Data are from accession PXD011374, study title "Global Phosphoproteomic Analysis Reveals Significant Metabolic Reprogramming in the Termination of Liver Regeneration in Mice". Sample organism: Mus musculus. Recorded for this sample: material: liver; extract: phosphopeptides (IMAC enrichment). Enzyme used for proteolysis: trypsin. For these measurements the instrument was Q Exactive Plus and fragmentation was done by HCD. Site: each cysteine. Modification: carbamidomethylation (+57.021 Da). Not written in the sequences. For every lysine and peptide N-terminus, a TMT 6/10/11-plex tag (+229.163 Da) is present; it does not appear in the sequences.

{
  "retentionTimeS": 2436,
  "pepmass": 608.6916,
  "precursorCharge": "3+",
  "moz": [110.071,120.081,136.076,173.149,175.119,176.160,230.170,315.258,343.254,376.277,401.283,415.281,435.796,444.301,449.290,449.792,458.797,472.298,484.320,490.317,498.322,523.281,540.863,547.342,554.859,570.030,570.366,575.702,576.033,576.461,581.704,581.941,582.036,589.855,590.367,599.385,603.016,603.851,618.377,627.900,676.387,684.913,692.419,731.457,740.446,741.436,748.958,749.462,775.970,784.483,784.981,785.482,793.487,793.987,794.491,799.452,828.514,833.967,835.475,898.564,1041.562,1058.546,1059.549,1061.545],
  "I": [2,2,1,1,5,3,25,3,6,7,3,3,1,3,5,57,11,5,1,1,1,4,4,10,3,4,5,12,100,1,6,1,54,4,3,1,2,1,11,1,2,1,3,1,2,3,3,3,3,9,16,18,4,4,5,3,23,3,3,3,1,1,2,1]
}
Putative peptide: LEKS[+79.9663]PLAGNK, 99%
PTMs: phosphorylation on S4 | Precursor error: +0.2 ppm | Share of listed intensity explained: 55% | Protein match: Lysine-specific demethylase PHF2 (Phf2, Q9WTU0) | Position in protein: 619-628 | Species: Mus musculus | Observed mass: 1823.053 Da
Peaks accounted for: 230.170 -> whole tag; 315.258 -> a1; 343.254 -> b1; 376.277 -> y1; 415.281 -> b3(2+); 444.301 -> a2; 449.792 -> b4-H3PO4(2+); 472.298 -> b2; 490.317 -> y2; 498.322 -> b5-H3PO4(2+); 547.342 -> y3; 554.859 -> b6-H3PO4(2+); 576.033 -> precursor-H3PO4(3+); 603.016 -> precursor-NH3(3+); 603.851 -> b6(2+); 618.377 -> y4; 627.900 -> y8-H3PO4(2+); 692.419 -> y9-H3PO4(2+); 731.457 -> y5; 828.514 -> y6; 898.564 -> b4-H3PO4